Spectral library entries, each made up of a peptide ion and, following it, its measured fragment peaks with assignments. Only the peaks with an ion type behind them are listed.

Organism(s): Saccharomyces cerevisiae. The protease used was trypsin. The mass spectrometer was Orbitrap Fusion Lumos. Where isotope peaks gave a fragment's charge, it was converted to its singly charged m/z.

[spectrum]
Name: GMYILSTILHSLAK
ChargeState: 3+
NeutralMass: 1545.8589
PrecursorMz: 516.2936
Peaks
187.144 ; intensité 7 int. TI-CO
189.069 ; intensité 15 b2
199.180 ; intensité 25 int. IL-CO
201.124 ; intensité 10 y2-NH3
215.139 ; intensité 5 int. TI
218.150 ; intensité 7 y2
227.176 ; intensité 13 int. IL
249.160 ; intensité 69 int. YI-CO
277.155 ; intensité 23 int. YI
352.133 ; intensité 27 b3
390.239 ; intensité 7 int. YIL
418.266 ; intensité 11 y4
441.777 ; intensité 8 y8(2+)
555.325 ; intensité 27 y5
668.410 ; intensité 41 y6
781.494 ; intensité 21 y7
882.543 ; intensité 23 y8
951.564 ; intensité 7 y9-H2O
969.574 ; intensité 100 y9
1082.658 ; intensité 98 y10
1195.744 ; intensité 16 y11
1358.802 ; intensité 21 y12
Est. probability: 99%

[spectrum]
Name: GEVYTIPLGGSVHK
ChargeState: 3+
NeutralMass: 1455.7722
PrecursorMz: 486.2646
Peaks
183.149 ; intensité 6 int. IP-CO
187.072 ; intensité 16 b2
201.124 ; intensité 3 int. EV-CO
211.145 ; intensité 3 int. IP
229.119 ; intensité 2 int. EV
235.145 ; intensité 6 int. VY-CO
237.123 ; intensité 3 int. YT-CO
247.108 ; intensité 8 int. YT-H2O
263.140 ; intensité 5 int. VY
265.119 ; intensité 7 int. YT
266.162 ; intensité 3 y2-H2O
284.172 ; intensité 8 y2
286.141 ; intensité 5 b3
346.177 ; intensité 9 int. VYT-H2O
364.188 ; intensité 7 int. VYT
511.288 ; intensité 2 int. PLGGSV
566.306 ; intensité 2 y6-H2O
584.316 ; intensité 23 y6
645.327 ; intensité 3 b6-H2O
697.403 ; intensité 18 y7
776.443 ; intensité 7 y8-H2O
794.453 ; intensité 100 y8
907.536 ; intensité 8 y9
1008.583 ; intensité 6 y10
Est. probability: 99%

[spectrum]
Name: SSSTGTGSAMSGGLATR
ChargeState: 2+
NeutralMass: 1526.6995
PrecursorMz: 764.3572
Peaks
198.087 ; intensité 6 int. GTG-H2O
216.097 ; intensité 4 int. GTG
244.093 ; intensité 6 b3-H2O
276.168 ; intensité 6 y2
347.204 ; intensité 12 y3
574.332 ; intensité 24 y6
661.364 ; intensité 49 y7
792.405 ; intensité 54 y8
863.441 ; intensité 47 y9
950.473 ; intensité 40 y10
1007.495 ; intensité 100 y11
1108.542 ; intensité 40 y12
1147.552 ; intensité 10 y13-H2O
1165.565 ; intensité 67 y13
1248.596 ; intensité 6 y14-H2O
1266.616 ; intensité 9 y14
Est. probability: 99%

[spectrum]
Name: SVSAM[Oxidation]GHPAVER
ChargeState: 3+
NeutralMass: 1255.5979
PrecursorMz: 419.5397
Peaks
187.108 ; intensité 11 b2
304.161 ; intensité 5 y2
354.693 ; intensité 4 y6(2+)
424.723 ; intensité 13 y8-CH4SO(2+)
456.722 ; intensité 10 y8(2+)
474.271 ; intensité 8 y4
492.243 ; intensité 7 y9(2+)
571.321 ; intensité 100 y5
708.376 ; intensité 5 y6
765.402 ; intensité 29 y7
848.439 ; intensité 5 y8-CH4SO
1006.507 ; intensité 32 y10-CH4SO
1070.505 ; intensité 29 y10
Est. probability: 99%

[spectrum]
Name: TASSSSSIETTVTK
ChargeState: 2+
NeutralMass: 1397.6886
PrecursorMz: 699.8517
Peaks
201.123 ; intensité 3 int. SI
230.150 ; intensité 3 y2-H2O
242.113 ; intensité 10 b3-H2O
244.092 ; intensité 11 int. SSS-H2O
248.160 ; intensité 20 y2
260.124 ; intensité 14 b3
262.103 ; intensité 3 int. SSS
329.146 ; intensité 11 b4-H2O
347.157 ; intensité 3 b4
347.229 ; intensité 8 y3
416.178 ; intensité 4 b5-H2O
431.213 ; intensité 2 int. SIET
448.277 ; intensité 15 y4
549.325 ; intensité 19 y5
660.357 ; intensité 4 y6-H2O
678.368 ; intensité 35 y6
791.451 ; intensité 25 y7
860.478 ; intensité 3 y8-H2O
878.485 ; intensité 41 y8
947.506 ; intensité 4 y9-H2O
965.516 ; intensité 64 y9
1034.542 ; intensité 3 y10-H2O
1052.549 ; intensité 56 y10
1121.563 ; intensité 3 y11-H2O
1139.580 ; intensité 46 y11
1208.601 ; intensité 10 y12-H2O
1226.613 ; intensité 100 y12
Est. probability: 99%